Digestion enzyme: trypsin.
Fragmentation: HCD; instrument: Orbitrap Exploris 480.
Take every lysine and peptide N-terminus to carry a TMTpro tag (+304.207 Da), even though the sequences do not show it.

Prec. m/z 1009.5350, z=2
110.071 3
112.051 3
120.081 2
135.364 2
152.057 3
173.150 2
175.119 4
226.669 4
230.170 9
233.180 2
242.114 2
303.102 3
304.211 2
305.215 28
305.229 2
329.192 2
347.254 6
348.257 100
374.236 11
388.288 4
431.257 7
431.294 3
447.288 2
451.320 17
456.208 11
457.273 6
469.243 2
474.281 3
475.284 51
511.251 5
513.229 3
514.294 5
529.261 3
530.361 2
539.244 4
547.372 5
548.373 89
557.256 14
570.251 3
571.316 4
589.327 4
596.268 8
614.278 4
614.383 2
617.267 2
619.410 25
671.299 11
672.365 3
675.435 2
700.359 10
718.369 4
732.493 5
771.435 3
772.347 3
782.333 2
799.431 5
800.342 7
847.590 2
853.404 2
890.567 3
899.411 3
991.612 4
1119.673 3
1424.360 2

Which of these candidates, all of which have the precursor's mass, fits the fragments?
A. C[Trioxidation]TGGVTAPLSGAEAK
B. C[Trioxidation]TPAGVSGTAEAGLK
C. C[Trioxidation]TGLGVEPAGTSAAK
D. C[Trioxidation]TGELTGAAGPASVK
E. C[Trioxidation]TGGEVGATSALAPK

E, sequence C[Trioxidation]TGGEVGATSALAPK. b and y ions matched: 5 for A, 3 for B, 4 for C, 4 for D and 13 for E.

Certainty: 90%
Peak annotations: y1 at 451.320, y2 at 548.373, y3 at 619.410, y4 at 732.493, y6 at 890.567, y7 at 991.612, y9 at 1119.673, b1 at 456.208, b2 at 557.256, b3 at 614.278, b4 at 671.299, b5 at 800.342, b6 at 899.411, y2-H2O at 530.361, b2-H2O at 539.244, b3-H2O at 596.268, b5-H2O at 782.333, a2 at 529.261, a5 at 772.347, tag ion at 305.215